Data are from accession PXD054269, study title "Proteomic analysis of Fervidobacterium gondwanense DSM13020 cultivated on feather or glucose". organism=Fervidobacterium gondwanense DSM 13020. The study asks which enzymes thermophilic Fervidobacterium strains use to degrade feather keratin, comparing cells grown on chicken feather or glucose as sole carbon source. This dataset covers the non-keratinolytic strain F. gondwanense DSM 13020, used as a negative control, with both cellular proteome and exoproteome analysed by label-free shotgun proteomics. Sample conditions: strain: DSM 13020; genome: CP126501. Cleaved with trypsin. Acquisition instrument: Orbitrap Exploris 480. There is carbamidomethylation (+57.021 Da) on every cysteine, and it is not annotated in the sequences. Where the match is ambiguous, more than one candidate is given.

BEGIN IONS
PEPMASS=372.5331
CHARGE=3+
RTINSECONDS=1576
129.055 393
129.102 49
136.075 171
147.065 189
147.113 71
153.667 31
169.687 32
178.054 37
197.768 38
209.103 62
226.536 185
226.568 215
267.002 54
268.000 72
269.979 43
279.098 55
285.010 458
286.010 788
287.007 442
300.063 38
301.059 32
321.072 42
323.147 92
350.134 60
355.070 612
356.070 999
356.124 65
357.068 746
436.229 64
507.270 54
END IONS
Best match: AHNLAYDAIK, 0.90
Modifications: none
Calculated monoisotopic mass: 1114.5771 Da
Explained intensity: 9%
Bond coverage: 5 of 9
Source protein: Beta-glucosidase/6-phospho-beta-glucosidase/beta-galactosidase (SAMN02745226_00405, A0A1M7S144)
Species: Fervidobacterium gondwanense
Precursor neutral mass: 1114.577 Da
Peak identities: 129.102 y1-H2O; 136.075 Imm-Y; 147.113 y1; 209.103 b2; 323.147 b3; 436.229 b4; 507.270 b5